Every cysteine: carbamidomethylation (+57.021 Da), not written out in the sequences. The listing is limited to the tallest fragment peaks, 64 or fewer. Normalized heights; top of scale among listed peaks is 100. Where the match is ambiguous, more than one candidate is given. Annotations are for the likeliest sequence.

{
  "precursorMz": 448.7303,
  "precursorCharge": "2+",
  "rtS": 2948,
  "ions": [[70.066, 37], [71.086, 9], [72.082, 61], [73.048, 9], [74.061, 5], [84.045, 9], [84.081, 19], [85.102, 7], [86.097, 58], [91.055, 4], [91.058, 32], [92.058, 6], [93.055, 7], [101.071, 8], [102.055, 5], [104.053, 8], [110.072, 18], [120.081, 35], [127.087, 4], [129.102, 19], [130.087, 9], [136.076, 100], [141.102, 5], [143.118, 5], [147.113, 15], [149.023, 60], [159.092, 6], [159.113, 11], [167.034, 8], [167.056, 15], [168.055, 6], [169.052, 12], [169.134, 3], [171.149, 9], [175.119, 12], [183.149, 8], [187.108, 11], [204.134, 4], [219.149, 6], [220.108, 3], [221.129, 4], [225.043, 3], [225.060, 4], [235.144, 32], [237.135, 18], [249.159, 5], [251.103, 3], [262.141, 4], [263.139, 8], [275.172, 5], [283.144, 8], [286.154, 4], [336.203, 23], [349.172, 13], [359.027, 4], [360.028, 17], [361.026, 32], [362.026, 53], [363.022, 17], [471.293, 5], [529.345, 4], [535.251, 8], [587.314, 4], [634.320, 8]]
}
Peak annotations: 72.082 [imm. V] | 84.081 [imm. K-NH3] | 129.102 [y1-H2O] | 130.087 [y1-NH3] | 136.076 [imm. Y] | 147.113 [y1] | 159.092 [imm. W] | 235.144 [a2] | 262.141 [y2] | 263.139 [b2] | 349.172 [y3] | 535.251 [y4] | 634.320 [y5]
ID: YVVWSDK [99%]
Modifications: none | Elemental formula: C43H61N9O12 | Calculated monoisotopic mass: 895.4440 Da | Precursor error: +2.3 ppm | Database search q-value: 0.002 | Protein match: GDP-fucose protein O-fucosyltransferase 1 (pofut1, A0A8C4E3N5) | Location: 216-222 | Order not shown by the fragments: Y1-V2

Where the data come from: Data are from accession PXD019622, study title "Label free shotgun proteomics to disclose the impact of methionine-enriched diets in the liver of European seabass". The sample material stems from Dicentrarchus labrax. Conditions of this sample: material: liver; time: 85 days of feeding. The enzyme used for digestion was trypsin. MS instrument: Q Exactive.